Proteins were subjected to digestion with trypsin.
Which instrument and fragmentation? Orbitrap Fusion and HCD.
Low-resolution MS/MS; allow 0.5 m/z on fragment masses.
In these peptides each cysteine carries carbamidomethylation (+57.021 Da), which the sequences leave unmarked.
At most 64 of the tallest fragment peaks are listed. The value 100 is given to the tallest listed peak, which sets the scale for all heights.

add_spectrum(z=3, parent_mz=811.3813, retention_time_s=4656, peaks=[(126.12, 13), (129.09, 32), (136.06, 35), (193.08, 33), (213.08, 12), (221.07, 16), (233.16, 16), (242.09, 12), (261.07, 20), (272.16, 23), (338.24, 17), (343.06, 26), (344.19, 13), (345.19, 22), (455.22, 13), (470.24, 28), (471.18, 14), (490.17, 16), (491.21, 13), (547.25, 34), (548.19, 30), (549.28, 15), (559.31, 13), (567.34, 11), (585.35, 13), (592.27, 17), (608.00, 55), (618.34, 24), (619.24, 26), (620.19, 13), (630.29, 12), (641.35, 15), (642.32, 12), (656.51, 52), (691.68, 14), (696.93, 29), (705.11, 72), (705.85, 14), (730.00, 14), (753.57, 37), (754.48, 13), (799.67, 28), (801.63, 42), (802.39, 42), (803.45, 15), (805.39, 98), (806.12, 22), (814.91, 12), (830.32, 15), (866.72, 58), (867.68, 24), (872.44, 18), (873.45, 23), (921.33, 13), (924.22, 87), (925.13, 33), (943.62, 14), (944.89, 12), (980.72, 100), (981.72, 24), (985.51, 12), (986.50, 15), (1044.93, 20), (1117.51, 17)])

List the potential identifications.
GYDPYYAPPPPPPVYQYEYR, very strong

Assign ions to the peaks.
mz,ion
136.06,Y immonium
193.08,a2
221.07,b2
338.24,y2
559.31,y8++
608.00,y9++
630.29,y4
656.51,y10++
705.11,y11++
753.57,y12++
802.39,y13++
805.39,parent-H2O+++
830.32,b7
921.33,y6
1117.51,y8

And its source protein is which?
Glycine zipper domain-containing protein (HKX05_04930, A0A7Y7QVF8, Sphingomonas sanguinis), residues 85 to 104; number of other genes with the same peptide: 1.

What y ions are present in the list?
y2, y4, y6, y8, y9, y10, y11, y12 and y13.

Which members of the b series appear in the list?
b2 and b7.

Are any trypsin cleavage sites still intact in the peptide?
No missed sites.